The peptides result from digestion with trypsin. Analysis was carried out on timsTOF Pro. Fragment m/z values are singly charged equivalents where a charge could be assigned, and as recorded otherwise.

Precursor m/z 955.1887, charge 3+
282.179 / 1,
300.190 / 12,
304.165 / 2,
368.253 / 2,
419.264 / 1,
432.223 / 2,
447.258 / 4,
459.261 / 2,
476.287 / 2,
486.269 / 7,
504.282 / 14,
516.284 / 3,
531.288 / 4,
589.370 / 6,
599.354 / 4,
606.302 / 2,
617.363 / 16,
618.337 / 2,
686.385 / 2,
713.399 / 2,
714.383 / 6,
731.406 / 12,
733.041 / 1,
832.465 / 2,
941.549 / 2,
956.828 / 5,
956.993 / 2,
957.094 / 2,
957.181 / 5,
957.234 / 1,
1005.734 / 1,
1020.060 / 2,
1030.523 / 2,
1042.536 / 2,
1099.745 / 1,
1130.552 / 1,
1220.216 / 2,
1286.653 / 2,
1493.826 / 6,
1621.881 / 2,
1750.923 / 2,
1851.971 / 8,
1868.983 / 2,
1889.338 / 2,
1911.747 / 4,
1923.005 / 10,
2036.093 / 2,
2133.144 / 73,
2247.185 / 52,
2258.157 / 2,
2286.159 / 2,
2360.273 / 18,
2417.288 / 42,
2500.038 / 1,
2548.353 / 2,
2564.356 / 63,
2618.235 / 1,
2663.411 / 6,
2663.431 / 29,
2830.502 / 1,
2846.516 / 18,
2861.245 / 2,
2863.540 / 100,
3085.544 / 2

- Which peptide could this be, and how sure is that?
  SIVFGINPIATEQPISHNLLLC[Carbamidomethyl]LASR [85%] / SIVFGINPIATEQPISHNLLIC[Carbamidomethyl]LASR [10%]

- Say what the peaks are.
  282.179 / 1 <b_3-H2O>,
300.190 / 12 <b_3>,
304.165 / 2 <internal VFG>,
368.253 / 2 <n/a>,
419.264 / 1 <a_4>,
432.223 / 2 <internal FGIN>,
447.258 / 4 <b_4>,
459.261 / 2 <n/a>,
476.287 / 2 <a_5>,
486.269 / 7 <b_5-H2O>,
504.282 / 14 <b_5>,
516.284 / 3 <n/a>,
531.288 / 4 <n/a>,
589.370 / 6 <a_6>,
599.354 / 4 <b_6-H2O>,
606.302 / 2 <y_5>,
617.363 / 16 <b_6>,
618.337 / 2 <n/a>,
686.385 / 2 <n/a>,
713.399 / 2 <b_7-H2O>,
714.383 / 6 <b_7-NH3>,
731.406 / 12 <b_7>,
733.041 / 1 <n/a>,
832.465 / 2 <y_7>,
941.549 / 2 <b_9>,
956.828 / 5 <n/a>,
956.993 / 2 <n/a>,
957.094 / 2 <n/a>,
957.181 / 5 <n/a>,
957.234 / 1 <n/a>,
1005.734 / 1 <n/a>,
1020.060 / 2 <n/a>,
1030.523 / 2 <n/a>,
1042.536 / 2 <n/a>,
1099.745 / 1 <n/a>,
1130.552 / 1 <n/a>,
1220.216 / 2 <n/a>,
1286.653 / 2 <n/a>,
1493.826 / 6 <y_13>,
1621.881 / 2 <y_14>,
1750.923 / 2 <y_15>,
1851.971 / 8 <y_16>,
1868.983 / 2 <n/a>,
1889.338 / 2 <n/a>,
1911.747 / 4 <n/a>,
1923.005 / 10 <y_17>,
2036.093 / 2 <y_18>,
2133.144 / 73 <y_19>,
2247.185 / 52 <y_20>,
2258.157 / 2 <n/a>,
2286.159 / 2 <n/a>,
2360.273 / 18 <y_21>,
2417.288 / 42 <y_22>,
2500.038 / 1 <n/a>,
2548.353 / 2 <n/a>,
2564.356 / 63 <y_23>,
2618.235 / 1 <n/a>,
2663.411 / 6 <n/a>,
2663.431 / 29 <y_24>,
2830.502 / 1 <n/a>,
2846.516 / 18 <n/a>,
2861.245 / 2 <n/a>,
2863.540 / 100 <precursor>,
3085.544 / 2 <n/a>

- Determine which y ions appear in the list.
  y5, y7, y13, y14, y15, y16, y17, y18, y19, y20, y21, y22, y23 and y24.

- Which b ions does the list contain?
  b3, b4, b5, b6, b7 and b9.

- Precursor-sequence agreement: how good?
  +0.6 ppm, based on a calculated m/z of 955.1881.

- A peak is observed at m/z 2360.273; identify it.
  m/z 2360.273 is y_21: the last 21 residues (INPIATEQPISHNLLLCLASR), charge 1+.